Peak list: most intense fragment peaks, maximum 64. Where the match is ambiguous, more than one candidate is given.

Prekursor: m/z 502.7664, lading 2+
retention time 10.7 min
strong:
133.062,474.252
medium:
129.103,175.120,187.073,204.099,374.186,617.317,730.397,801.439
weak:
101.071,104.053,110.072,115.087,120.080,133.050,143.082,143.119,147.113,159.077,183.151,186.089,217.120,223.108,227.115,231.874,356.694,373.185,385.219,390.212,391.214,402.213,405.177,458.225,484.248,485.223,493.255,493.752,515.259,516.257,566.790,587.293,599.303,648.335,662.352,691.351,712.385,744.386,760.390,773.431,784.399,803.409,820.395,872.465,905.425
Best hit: KGQAMTIAAN
Confidence: 0.99
Could also be: nothing close
Molecular formula: C41H73N13O14S; Precursor mass error: +6.1 ppm; Explained intensity: 51%; Bond coverage: 7 of 9; Source protein: Ketose-bisphosphate aldolase (C3Y92_19605, A0A4P6HPT9); Observed mass: 1003.518 Da; Order not shown by the fragments: K1-Q3
Fragment assignments: 101.07 is imm. Q | 104.05 is imm. M | 115.09 is int. AA-CO | 133.06 is y1 | 143.08 is int. AA | 186.09 is y2-H2O | 187.07 is y2-NH3 | 204.10 is y2 | 356.69 is b7-H2O^2 | 385.22 is b4 | 493.75 is precursor-H2O^2 | 516.26 is b5 | 599.30 is b6-H2O | 617.32 is b6 | 691.35 is y7 | 712.39 is b7-H2O | 730.40 is b7 | 784.40 is b8-NH3 | 801.44 is b8 | 872.47 is b9

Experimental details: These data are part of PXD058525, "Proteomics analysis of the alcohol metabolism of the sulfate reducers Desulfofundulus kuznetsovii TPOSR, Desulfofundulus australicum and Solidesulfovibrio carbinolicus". The sample: material: cells; genotype: wild type; treatment: electron donor: ethanol; dose: 20 mM; medium: sulfate basal medium with cobalt and vitamin B12; time: mid-exponential phase. Digestion was done with trypsin. The peptide ions were fragmented by HCD; the mass spectrometer was Orbitrap Exploris 480.